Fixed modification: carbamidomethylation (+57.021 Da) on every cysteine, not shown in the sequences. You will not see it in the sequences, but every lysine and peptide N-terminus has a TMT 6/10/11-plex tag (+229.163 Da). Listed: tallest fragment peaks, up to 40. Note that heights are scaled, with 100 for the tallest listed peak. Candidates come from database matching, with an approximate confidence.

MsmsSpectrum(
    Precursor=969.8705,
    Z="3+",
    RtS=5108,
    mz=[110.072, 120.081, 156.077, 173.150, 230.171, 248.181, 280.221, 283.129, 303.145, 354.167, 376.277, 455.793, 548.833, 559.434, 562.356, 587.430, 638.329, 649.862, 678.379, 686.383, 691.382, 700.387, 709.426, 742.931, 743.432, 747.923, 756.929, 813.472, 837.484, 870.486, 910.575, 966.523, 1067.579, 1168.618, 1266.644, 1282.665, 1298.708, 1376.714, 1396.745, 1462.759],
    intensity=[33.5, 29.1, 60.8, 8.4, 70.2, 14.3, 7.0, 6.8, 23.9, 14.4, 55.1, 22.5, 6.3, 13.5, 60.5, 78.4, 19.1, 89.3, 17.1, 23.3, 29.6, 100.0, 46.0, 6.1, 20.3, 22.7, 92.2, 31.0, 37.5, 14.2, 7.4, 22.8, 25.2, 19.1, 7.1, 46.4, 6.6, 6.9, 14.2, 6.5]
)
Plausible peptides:
1. KPPEWSDTLINTTEQFWK	99%
PTMs: only the fixed ones; Elemental formula: C127[13C]12H210N27[15N]3O37; Mass error: +3.8 ppm; Explained intensity: 76%; Cleavages seen: 14 of 17; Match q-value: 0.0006; From protein: Caspase-1-A (LOC100708386, I3J7G7); Location: 105-122; Taxon: Oreochromis niloticus; Residues whose order the peaks leave open: P2-E4, S6-D7
Interpreted peaks: 120.081: imm F; 230.171: cleaved tag; 376.277: y(1); 455.793: b(4) 2+; 548.833: b(5) 2+; 559.434: a(1); 562.356: y(2); 587.430: b(1); 649.862: b(7) 2+; 691.382: b(8)-H2O 2+; 700.387: b(8) 2+; 709.426: y(3); 747.923: b(9)-H2O 2+; 756.929: b(9) 2+; 813.472: b(10) 2+; 837.484: y(4); 870.486: b(11) 2+; 910.575: b(4); 966.523: y(5); 1067.579: y(6); 1168.618: y(7); 1282.665: y(8); 1298.708: b(7)

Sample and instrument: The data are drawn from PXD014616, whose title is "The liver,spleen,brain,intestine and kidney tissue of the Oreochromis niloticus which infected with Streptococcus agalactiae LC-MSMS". The analysed material came from Oreochromis niloticus niloticus. The sample: fraction: 5. The peptides result from digestion with trypsin. Tandem mass spectra were obtained on Q Exactive by means of HCD fragmentation.